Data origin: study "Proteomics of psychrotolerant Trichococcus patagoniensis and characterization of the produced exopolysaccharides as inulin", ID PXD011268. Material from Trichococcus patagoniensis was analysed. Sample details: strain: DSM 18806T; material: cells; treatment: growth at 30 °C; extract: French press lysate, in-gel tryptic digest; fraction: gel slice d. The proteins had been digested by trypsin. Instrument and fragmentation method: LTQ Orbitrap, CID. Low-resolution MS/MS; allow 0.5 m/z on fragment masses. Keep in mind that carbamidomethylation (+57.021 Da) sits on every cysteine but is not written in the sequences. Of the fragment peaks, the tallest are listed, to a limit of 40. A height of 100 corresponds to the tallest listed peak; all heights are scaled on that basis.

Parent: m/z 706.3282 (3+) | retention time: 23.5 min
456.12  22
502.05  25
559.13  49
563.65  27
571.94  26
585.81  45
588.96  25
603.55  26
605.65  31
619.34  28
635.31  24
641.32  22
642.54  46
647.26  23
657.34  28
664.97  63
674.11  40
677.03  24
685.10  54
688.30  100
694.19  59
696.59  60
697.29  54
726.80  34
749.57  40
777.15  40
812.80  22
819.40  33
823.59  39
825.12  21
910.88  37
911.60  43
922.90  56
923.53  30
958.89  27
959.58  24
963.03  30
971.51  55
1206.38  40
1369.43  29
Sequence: ATVYETPTNSAAYEESEVR
Assignment confidence: probable
Modifications: none | Formula: C90H137N23O36 | Theoretical neutral mass: 2115.9597 Da | Error: +1.5 ppm | Cleavages seen: 6 of 18 | From protein: 6-carboxy-5,6,7,8-tetrahydropterin synthase (C8U37_11293, A0A2T5IJ18) | Position in protein: 125-143 | Neutral mass: 2115.963 Da | Stretches of unproven order: A1-V3, Y4-E5, P7-A12, E15-R19
Peak assignments: {"456.12": "y(7)²⁺", "726.80": "y(13)²⁺", "777.15": "y(14)²⁺", "923.53": "y(16)²⁺", "664.97": "b(6)", "1206.38": "b(12)", "603.55": "b(12)²⁺", "1369.43": "b(13)", "685.10": "b(13)²⁺", "749.57": "b(14)²⁺", "647.26": "b(6)-H2O", "559.13": "b(11)-H2O²⁺", "963.03": "b(18)-H2O²⁺", "619.34": "y(5) or y(11)-NH3²⁺"}